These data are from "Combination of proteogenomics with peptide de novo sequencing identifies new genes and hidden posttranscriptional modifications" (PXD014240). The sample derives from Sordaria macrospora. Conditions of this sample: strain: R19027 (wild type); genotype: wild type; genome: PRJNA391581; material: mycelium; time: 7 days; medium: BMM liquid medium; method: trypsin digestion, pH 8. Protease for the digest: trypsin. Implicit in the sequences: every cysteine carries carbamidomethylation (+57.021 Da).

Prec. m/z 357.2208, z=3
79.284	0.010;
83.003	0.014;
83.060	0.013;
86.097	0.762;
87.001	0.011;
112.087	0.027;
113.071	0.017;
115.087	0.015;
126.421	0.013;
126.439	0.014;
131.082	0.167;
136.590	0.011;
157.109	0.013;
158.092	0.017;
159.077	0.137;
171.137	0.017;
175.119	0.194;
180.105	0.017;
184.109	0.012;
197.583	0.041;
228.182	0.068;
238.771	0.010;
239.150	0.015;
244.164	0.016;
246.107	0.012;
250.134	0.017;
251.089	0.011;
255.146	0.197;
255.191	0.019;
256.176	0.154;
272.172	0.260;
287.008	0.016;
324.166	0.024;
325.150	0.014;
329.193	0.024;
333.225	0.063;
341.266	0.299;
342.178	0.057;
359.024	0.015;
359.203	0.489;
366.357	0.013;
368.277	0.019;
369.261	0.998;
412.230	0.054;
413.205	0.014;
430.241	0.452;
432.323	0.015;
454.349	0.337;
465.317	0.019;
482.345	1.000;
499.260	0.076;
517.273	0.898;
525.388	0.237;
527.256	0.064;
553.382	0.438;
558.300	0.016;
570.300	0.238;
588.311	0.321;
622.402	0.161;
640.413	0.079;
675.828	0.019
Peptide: RVILASASPR (prob. 99%)
Mods: none | Precursor error: +0.2 ppm | Explained intensity: 94% | From protein: Maf-like protein (SMACR_02861, A0A8S8ZX43)
Ions assigned: 482.345 [b4] | 369.261 [b3] | 517.273 [y5] | 86.097 [imm(L/I)] | 359.203 [y3] | 430.241 [y4] | 553.382 [b5] | 454.349 [a4] | 588.311 [y6] | 341.266 [a3] | 272.172 [y2] | 570.300 [y6-H2O] | 525.388 [a5] | 255.146 [y2-NH3] | 175.119 [y1] | 131.082 [internal AS-CO] | 622.402 [b6-H2O] | 256.176 [b2] | 159.077 [internal AS] | 640.413 [b6] | 499.260 [y5-H2O] | 228.182 [a2] | 342.178 [y3-NH3] | 412.230 [y4-H2O] | 112.087 [imm(R-NH3)] | 465.317 [b4-NH3] | 250.134 [y5-H2O^2] | 180.105 [y3^2] | 158.092 [y1-NH3] | 239.150 [b2-NH3] | 157.109 [y1-H2O] | 246.107 [internal SAS] | 136.590 [y2^2]